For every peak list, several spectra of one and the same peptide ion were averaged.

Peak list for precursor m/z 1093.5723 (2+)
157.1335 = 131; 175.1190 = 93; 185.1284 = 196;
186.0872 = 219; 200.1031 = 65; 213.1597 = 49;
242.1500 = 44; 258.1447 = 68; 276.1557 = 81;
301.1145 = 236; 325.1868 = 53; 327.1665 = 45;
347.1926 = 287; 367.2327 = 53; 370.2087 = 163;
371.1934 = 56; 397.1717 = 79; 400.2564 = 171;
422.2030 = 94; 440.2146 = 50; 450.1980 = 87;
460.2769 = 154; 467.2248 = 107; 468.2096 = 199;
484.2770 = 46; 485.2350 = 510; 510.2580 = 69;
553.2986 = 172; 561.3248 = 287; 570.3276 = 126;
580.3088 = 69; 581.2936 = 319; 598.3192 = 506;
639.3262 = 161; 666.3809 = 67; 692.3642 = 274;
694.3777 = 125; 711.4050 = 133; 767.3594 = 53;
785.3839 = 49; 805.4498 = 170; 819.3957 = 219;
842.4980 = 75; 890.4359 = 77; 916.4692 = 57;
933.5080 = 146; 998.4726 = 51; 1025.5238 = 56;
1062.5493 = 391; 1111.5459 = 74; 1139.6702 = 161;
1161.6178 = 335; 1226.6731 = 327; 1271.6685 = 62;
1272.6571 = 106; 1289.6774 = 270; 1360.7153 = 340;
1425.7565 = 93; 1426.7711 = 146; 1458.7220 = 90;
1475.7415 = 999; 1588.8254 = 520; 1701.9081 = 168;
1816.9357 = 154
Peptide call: ALNADLIDAQVEQLMTLAEK
Confidence: confident
Formula: C94H160N24O33S; Calculated mass: 2185.1300 Da; Source protein: Regulator of ribonuclease activity B (rraB, P0AF90); Residues the ladder does not order: A1-L2, N3-A4, E19-K20
Explained peaks: 157.13 a2 | 185.13 b2 | 186.09 internal NA | 200.10 internal AQ | 242.15 internal QL | 258.14 y2-H2O | 276.16 y2 | 301.11 internal NAD | 347.19 y3 | 370.21 b4 | 371.19 internal EQL | 460.28 y4 | 467.22 b5-H2O | 468.21 b5-NH3 | 485.24 b5 | 561.32 y5 | 570.33 a6 | 580.31 b6-H2O | 598.32 b6 | 692.36 y6 | 694.38 b7-NH3 | 711.41 b7 | 805.45 y7 | 933.51 y8 | 1025.52 b10 | 1062.55 y9 | 1161.62 y10 | 1271.67 y11-H2O | 1272.66 y11-NH3 | 1289.68 y11 | 1360.72 y12 | 1458.72 y13-NH3 | 1475.74 y13 | 1588.83 y14 | 1701.91 y15 | 1816.94 y16

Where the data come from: Species sampled: Escherichia coli. Spectra were acquired by HCD fragmentation.